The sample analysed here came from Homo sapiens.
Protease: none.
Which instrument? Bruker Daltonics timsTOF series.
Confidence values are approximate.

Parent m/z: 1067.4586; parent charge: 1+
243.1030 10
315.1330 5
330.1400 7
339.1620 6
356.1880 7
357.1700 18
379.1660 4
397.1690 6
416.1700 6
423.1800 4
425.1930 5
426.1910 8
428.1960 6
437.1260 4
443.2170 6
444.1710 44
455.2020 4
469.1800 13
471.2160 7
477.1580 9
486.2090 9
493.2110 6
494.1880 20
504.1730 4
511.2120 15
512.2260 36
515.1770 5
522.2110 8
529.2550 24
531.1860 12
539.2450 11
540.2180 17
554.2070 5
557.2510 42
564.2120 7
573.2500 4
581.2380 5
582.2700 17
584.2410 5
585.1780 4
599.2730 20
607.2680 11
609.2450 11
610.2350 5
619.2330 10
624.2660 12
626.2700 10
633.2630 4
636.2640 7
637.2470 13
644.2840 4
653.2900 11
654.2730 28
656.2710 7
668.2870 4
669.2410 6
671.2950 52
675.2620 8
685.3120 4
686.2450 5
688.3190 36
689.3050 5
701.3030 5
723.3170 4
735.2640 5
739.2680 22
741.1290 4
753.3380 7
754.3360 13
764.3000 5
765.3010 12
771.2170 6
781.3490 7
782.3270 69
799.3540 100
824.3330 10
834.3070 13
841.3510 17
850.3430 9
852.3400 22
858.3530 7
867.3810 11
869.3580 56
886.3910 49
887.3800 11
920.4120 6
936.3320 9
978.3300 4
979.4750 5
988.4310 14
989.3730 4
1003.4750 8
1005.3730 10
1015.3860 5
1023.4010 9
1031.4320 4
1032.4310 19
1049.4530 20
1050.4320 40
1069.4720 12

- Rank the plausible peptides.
  AENELNQSY [99%]

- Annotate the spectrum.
  - 243.1030: internal NQ
- 315.1330: b3
- 330.1400: internal NQS
- 339.1620: internal NEL-H2O
- 356.1880: internal LNQ
- 357.1700: internal NEL
- 397.1690: y3
- 416.1700: a4
- 443.2170: internal LNQS
- 444.1710: b4
- 471.2160: internal NELN
- 494.1880: y4-NH3
- 511.2120: y4
- 529.2550: a5
- 539.2450: b5-H2O
- 557.2510: b5
- 607.2680: y5-NH3
- 653.2900: b6-H2O
- 654.2730: b6-NH3
- 671.2950: b6
- 753.3380: y6
- 781.3490: b7-H2O
- 782.3270: b7-NH3
- 799.3540: b7
- 867.3810: y7
- 869.3580: b8-NH3
- 886.3910: b8
- 887.3800: b8 13C
- 1049.4530: precursor-H2O
- 1050.4320: precursor-NH3

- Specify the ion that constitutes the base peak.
  m/z 799.3540 = b7; the first 7 residues (AENELNQ), charge 1+.

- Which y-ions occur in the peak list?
  y3, y4, y6 and y7.